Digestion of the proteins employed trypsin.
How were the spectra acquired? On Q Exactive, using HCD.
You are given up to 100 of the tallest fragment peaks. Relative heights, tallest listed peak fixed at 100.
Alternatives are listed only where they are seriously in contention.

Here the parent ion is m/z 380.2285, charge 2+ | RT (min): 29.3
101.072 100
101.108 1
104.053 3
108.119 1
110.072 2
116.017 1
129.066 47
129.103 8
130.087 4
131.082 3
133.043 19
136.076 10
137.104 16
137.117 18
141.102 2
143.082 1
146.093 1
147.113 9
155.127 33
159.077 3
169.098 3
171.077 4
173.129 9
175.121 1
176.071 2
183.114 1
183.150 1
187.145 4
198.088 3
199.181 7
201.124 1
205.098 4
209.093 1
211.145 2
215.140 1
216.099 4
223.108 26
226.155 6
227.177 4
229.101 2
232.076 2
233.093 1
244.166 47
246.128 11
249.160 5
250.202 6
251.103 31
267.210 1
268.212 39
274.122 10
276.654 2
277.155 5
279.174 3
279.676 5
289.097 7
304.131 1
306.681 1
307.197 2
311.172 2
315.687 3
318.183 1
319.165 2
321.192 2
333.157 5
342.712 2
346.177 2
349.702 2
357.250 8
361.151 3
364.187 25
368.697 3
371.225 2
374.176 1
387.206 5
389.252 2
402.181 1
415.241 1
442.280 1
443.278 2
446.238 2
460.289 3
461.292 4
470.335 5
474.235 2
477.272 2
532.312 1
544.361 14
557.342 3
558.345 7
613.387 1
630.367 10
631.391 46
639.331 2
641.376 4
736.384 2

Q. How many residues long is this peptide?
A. 7 residues long.

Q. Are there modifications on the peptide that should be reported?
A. The answer is yes: a heavy SILAC label on K7.

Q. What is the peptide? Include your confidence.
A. GASYILK[Label:13C(6)15N(2)] (confidence 90%)

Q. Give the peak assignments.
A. 101.072 [a2] | 129.066 [b2] | 131.082 [internal AS-CO] | 136.076 [Imm-Y] | 137.117 [y1-H2O] | 155.127 [y1] | 159.077 [internal AS] | 198.088 [b3-H2O] | 199.181 [internal IL-CO] | 216.099 [b3] | 223.108 [internal SY-CO] | 227.177 [internal IL] | 233.093 [internal SY-H2O] | 249.160 [internal YI-CO] | 250.202 [y2-H2O] | 251.103 [internal SY] | 268.212 [y2] | 277.155 [internal YI] | 307.197 [y5-H2O^2+] | 342.712 [y6-H2O^2+] | 346.177 [internal SYI-H2O] | 361.151 [b4-H2O] | 364.187 [internal SYI] | 371.225 [parent-H2O^2+] | 474.235 [b5-H2O] | 477.272 [internal SYIL] | 544.361 [y4] | 613.387 [y5-H2O] | 631.391 [y5]

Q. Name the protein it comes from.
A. Leukocyte elastase inhibitor (SERPINB1, P30740), residues 81 to 87.

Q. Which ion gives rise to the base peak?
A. The annotation at m/z 101.072 is a2, which stands for the first 2 residues (GA), charge 1+, minus CO.

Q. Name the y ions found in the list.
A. y1, y2, y4 and y5.

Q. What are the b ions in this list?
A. b2 and b3.